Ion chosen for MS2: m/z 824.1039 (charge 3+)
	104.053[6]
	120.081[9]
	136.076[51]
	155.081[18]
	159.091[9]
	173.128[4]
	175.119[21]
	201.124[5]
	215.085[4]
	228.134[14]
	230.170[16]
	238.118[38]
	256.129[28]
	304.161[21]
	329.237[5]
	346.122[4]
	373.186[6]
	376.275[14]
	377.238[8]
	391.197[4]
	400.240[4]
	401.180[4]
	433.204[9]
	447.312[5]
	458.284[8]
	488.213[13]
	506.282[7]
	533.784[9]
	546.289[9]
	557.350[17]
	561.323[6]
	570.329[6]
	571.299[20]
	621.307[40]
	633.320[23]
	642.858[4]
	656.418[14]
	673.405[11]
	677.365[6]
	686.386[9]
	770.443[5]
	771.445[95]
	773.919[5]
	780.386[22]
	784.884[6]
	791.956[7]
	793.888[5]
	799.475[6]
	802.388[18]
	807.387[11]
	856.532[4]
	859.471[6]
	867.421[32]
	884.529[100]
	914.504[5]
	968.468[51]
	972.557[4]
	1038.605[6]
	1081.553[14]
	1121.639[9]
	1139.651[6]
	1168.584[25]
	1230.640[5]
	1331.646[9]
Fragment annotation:
immonium F 120.081
immonium Y 136.076
internal PG 155.081
internal SL-28 173.128
y1 175.119
internal SL 201.124
cleaved tag 230.170
internal PGT-18 238.118
internal PGT 256.129
y2 304.161
b1 329.237
y3 433.204
b2 458.284
y4 546.289
b3 557.350
y5 633.320
b4 656.418
b5 771.445
y6 780.386
y14-18^2+ 784.884
y14^2+ 793.888
a6 856.532
y7 867.421
b6 884.529
y8 968.468
b8 1038.605
y9 1081.553
b9-18 1121.639
b9 1139.651
y10 1168.584
y11 1331.646
Assignment: [TMT6plex]-VEVVDLPGTYSLTSFSLEER
How sure: firm
Modifications: a TMT 6/10/11-plex tag on the N-terminus
Molecular formula: C108[13C]4H177N24[15N]O37
Calculated mass: 2469.2842 Da
Error: +2.3 ppm
Backbone bonds with an ion: 18 of 19
Observed mass: 2469.290 Da
Order not shown by the fragments: P7-G8

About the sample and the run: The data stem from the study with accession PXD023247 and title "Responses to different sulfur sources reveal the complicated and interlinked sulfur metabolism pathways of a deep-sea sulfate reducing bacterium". The sample was taken from Oceanidesulfovibrio marinus. Sample conditions: run type: fraction series; strain: CS1; material: cells. Protease for the digest: trypsin. Fragmentation was carried out by HCD, with Q Exactive Plus as the instrument.